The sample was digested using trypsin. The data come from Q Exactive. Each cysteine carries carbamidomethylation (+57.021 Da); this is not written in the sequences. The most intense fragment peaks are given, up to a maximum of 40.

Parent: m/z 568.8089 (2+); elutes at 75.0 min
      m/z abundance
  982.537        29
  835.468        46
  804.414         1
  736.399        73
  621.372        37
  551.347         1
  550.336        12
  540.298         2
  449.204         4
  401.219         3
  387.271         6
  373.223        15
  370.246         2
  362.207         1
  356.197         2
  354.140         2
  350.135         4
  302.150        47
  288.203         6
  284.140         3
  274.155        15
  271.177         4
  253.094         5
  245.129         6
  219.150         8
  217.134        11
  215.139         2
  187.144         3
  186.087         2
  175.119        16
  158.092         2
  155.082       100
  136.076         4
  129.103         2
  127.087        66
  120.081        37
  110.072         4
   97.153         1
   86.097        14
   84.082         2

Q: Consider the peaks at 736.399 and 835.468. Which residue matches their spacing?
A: A difference of 99.069 is observed; it matches valine (V), residue mass 99.068.

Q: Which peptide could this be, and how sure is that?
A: GPFVDAYVLR
Estimated confidence: 0.99
Alternatives: none

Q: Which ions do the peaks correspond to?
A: 175.119 y1+ +R; 288.203 y2+ +L; 387.271 y3+ +V; 550.336 y4+ +Y; 621.372 y5+ +A; 736.399 y6+ +D; 835.468 y7+ +V; 982.537 y8+ +F; 540.298 y9++ +P; 155.082 b2+ +GP; 302.150 b3+ +F; 401.219 b4+ +V; 158.092 y1-NH3+; 271.177 y2-NH3+; 370.246 y3-NH3+; 284.140 b3-H2O+; 127.087 a2+; 274.155 a3+; 373.223 a4+; 217.134 PF-CO internal; 245.129 PF internal; 350.135 DAY internal; 449.204 VDAY internal; 86.097 immonium L/I; 120.081 immonium F; 136.076 immonium Y

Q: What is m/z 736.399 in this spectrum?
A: You are looking at y6+ at m/z 736.399, which corresponds to the last 6 residues (DAYVLR), charge 1+.

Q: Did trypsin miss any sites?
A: There are none.